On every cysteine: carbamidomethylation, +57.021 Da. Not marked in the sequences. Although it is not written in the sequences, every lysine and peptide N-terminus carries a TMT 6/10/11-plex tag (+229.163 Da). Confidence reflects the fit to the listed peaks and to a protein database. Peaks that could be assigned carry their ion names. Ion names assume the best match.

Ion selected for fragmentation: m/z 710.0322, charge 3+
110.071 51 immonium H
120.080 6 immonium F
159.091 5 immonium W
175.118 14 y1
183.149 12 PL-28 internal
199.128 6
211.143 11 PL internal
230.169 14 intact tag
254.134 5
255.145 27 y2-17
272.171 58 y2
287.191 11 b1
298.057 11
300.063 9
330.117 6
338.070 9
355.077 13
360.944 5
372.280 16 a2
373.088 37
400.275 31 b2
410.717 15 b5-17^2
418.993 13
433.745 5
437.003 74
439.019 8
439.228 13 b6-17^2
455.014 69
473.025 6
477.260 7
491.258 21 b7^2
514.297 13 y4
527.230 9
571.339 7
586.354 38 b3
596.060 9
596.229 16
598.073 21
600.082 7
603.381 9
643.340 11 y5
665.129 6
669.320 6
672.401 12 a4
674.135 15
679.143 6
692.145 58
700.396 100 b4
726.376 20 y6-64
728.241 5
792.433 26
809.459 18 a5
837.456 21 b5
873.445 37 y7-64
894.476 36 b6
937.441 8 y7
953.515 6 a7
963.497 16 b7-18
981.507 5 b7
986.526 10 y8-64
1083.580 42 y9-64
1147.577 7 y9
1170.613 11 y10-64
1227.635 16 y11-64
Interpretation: GIWNHGSPLFM(+15.99)EIEPR
Assignment confidence: 99%
Modified residues: oxidation on M11; Share of listed intensity explained: 60%; Cleavages seen: 12 of 15; Measured neutral mass: 2127.075 Da

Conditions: Digestion was done with trypsin. These spectra were measured on Orbitrap Fusion Lumos.